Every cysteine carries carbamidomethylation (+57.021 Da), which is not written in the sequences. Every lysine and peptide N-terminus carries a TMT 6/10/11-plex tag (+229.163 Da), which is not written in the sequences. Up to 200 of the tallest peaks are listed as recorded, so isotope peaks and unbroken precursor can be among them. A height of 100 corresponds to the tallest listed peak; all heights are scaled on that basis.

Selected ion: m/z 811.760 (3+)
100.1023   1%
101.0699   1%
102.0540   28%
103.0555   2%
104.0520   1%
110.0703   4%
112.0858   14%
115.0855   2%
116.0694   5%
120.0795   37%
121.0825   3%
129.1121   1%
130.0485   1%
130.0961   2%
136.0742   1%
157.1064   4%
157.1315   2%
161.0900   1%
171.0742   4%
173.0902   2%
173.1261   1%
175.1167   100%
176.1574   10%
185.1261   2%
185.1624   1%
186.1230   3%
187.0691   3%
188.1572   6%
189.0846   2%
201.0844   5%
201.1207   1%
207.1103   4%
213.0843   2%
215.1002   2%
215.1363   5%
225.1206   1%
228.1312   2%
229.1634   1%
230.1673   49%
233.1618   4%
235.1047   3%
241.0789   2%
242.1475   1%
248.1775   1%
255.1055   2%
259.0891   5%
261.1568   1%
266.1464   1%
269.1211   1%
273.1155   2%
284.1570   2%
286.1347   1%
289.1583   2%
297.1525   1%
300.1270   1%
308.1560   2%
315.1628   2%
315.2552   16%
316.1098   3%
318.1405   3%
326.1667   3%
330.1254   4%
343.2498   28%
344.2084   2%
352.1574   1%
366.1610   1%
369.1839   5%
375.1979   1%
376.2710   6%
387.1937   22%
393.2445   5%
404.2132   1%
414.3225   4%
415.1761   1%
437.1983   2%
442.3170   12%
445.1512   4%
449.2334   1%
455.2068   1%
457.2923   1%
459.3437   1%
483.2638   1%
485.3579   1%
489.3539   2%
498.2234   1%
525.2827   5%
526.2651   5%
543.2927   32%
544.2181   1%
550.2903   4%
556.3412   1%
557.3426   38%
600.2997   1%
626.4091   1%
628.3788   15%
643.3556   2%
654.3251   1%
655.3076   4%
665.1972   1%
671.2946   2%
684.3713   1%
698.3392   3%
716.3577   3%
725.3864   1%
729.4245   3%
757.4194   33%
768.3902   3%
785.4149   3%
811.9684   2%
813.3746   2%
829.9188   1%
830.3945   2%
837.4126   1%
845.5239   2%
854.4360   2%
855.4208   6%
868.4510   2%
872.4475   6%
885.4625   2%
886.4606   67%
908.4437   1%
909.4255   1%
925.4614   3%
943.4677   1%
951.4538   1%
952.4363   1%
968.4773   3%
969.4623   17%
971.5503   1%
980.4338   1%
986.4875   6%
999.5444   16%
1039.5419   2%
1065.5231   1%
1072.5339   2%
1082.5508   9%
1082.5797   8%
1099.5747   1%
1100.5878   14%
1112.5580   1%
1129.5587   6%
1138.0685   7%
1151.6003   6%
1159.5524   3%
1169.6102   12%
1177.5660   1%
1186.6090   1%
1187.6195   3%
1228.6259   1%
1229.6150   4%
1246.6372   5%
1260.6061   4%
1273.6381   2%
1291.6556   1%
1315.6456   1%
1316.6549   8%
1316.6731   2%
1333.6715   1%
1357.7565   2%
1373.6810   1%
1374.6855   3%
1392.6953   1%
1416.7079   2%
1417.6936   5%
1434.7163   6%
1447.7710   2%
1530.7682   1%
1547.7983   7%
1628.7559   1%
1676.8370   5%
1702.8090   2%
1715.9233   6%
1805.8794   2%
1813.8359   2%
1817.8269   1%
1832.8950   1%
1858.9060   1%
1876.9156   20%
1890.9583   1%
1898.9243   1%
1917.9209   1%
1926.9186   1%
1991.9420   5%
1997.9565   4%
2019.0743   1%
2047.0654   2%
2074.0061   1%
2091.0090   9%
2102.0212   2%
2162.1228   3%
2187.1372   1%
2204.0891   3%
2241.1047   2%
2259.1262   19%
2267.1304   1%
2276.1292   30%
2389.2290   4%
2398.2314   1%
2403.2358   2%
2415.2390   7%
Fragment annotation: 175.12 y1 +R, 387.19 y3 +PD, 543.29 y4 +R, 785.41 y6 +LE, 872.45 y7 +S, 986.49 y8 +N, 1099.57 y9 +I, 550.29 y9^2+, 1246.64 y10 +F, 1333.67 y11 +S, 1434.72 y12 +T, 1547.80 y13 +I, 1676.84 y14 +E, 1805.88 y15 +E, 1876.92 y16 +A, 1991.94 y17 +D, 2091.01 y18 +V, 343.25 b1 +L, 442.32 b2 +V, 557.34 b3 +D, 628.38 b4 +A, 757.42 b5 +E, 886.46 b6 +E, 999.54 b7 +I, 1100.59 b8 +T, 1187.62 b9 +S, 1447.77 b11 +FI, 1890.96 b15, 2047.07 b16 +R, 2259.13 b18 +PD, 157.11 y1-H2O, 273.12 y2-NH3, 369.18 y3-H2O, 525.28 y4-H2O, 526.27 y4-NH3, 654.33 y5-H2O, 655.31 y5-NH3, 768.39 y6-NH3, 854.44 y7-H2O, 855.42 y7-NH3, 968.48 y8-H2O, 969.46 y8-NH3, 1082.55 y9-NH3, 1228.63 y10-H2O, 1229.62 y10-NH3, 1416.71 y12-H2O, 1417.69 y12-NH3, 1530.77 y13-NH3, 829.92 y14-H2O^2+, 1858.91 y16-H2O, 868.45 b6-H2O, 1082.58 b8-H2O, 1169.61 b9-H2O, 1316.67 b10-H2O, 315.26 a1, 414.32 a2, 729.42 a5, 971.55 a7, 2019.07 a16, 161.09 internal TS-CO, 171.07 internal TS-H2O, 173.09 internal AE-CO, 173.13 internal SL-CO, 187.07 internal DA, 189.08 internal TS, 201.08 internal AE, 201.12 internal SL, 207.11 internal SF-CO, 213.08 internal PD, 215.10 internal VD, 215.14 internal IT, 228.13 internal IN, 233.16 internal FI-CO, 235.10 internal SF, 241.08 internal EE-H2O, 259.09 internal EE, 261.16 internal FI, 286.13 internal VDA, 297.15 internal INS-H2O, 315.16 internal INS, 316.11 internal DAE, 330.13 internal AEE, 375.20 internal FIN, 415.18 internal VDAE, 445.15 internal DAEE, 449.23 internal ITSF, 498.22 internal ERPD, 102.05 E immonium, 112.09 R-NH3 immonium, 120.08 F immonium, 129.11 R immonium, 230.17 cleaved tag, 121.08 F immonium 13C
Likeliest peptide: LVDAEEITSFINSLERPDR
Estimated probability: 99%
Other candidates: none
Modified residues: only the fixed ones
Elemental formula: C103[13C]4H174N27[15N]O36
Calculated monoisotopic mass: 2432.2750 Da
Intensity explained: 76%
Bond coverage: 16 of 18

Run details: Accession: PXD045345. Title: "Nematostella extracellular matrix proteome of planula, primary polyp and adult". The analysed material came from Nematostella vectensis. Recorded for this sample: material: decellularized mesoglea (extracellular matrix). Enzyme: trypsin. Measured on Q Exactive.